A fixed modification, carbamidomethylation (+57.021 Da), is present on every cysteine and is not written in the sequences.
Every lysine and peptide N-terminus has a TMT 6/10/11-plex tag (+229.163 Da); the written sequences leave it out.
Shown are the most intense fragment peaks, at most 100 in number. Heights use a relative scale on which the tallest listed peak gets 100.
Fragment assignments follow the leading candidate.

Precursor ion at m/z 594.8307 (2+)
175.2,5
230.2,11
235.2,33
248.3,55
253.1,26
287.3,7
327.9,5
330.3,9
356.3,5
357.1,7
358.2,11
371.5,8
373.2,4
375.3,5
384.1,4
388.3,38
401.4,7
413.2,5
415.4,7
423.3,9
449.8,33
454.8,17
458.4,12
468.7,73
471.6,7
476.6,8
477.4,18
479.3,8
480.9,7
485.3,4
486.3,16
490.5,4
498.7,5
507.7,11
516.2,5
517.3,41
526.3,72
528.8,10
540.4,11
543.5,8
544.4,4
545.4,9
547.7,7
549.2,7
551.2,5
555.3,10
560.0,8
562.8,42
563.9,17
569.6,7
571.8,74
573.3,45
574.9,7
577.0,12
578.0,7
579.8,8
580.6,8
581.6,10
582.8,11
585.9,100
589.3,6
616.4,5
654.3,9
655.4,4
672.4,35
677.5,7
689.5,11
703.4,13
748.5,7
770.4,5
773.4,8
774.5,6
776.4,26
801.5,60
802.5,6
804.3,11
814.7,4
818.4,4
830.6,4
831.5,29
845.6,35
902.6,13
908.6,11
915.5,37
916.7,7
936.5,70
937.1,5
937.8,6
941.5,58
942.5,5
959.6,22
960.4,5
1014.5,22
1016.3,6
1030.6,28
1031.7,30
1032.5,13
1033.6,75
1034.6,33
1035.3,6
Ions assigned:
- 175.2: y1 +R
- 388.3: y3 +NV
- 517.3: y4 +E
- 616.4: y5 +V
- 703.4: y6 +S
- 831.5: y8 +GA
- 902.6: y9 +A
- 287.3: b1 +G
- 358.2: b2 +A
- 415.4: b3 +G
- 486.3: b4 +A
- 573.3: b5 +S
- 672.4: b6 +V
- 801.5: b7 +E
- 915.5: b8 +N
- 1014.5: b9 +V
- 555.3: b5-H2O
- 330.3: a2
- 458.4: a4
- 773.4: a7
- 585.9: precursor-H2O^2
- 802.5: b7+i
- 916.7: b8+i
Plausible peptides:
#1 GAGASVENVR (0.99)
Formula: C46[13C]4H86N15[15N]O17
Calculated monoisotopic mass: 1187.6461 Da
Precursor error: +0.6 ppm
Share of listed intensity explained: 30%

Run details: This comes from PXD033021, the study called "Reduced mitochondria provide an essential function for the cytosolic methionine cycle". The sample under study is from Paratrimastix pyriformis. Protein cleavage by trypsin. Note that the data were acquired on Orbitrap Fusion with CID fragmentation. Fragments were measured at unit resolution, so match them within 0.5 m/z.